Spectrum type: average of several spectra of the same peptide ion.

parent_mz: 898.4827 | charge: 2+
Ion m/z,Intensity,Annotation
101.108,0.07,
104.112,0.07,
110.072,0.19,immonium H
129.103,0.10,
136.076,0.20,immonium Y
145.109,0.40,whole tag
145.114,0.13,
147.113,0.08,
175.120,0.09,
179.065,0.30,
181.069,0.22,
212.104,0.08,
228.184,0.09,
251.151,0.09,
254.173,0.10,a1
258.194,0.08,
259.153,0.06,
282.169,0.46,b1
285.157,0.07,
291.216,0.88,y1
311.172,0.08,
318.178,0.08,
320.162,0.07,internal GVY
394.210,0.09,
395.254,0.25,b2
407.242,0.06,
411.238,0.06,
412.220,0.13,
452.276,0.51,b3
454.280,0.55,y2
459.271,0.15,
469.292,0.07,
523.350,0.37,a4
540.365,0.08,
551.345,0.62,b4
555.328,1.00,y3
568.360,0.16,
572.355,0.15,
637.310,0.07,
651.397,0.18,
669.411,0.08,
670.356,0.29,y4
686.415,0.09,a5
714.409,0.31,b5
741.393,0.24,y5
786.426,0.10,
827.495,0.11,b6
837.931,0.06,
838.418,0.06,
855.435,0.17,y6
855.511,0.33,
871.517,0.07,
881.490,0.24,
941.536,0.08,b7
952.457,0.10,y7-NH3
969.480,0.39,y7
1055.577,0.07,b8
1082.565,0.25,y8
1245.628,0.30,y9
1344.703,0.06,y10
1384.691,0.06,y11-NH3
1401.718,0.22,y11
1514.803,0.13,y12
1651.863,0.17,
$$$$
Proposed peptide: (+144.10)-HLGVYINNADTYK(+144.10) - high
Explained intensity: 68%
Bonds covered: 12 of 12
Protein: Leucine aminopeptidase (LAP, Q8IL11)
Protein positions: 266-278
Organism: Plasmodium falciparum
Order taken from the database: none

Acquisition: The sample was prepared from Plasmodium falciparum. Note that fragmentation was by HCD.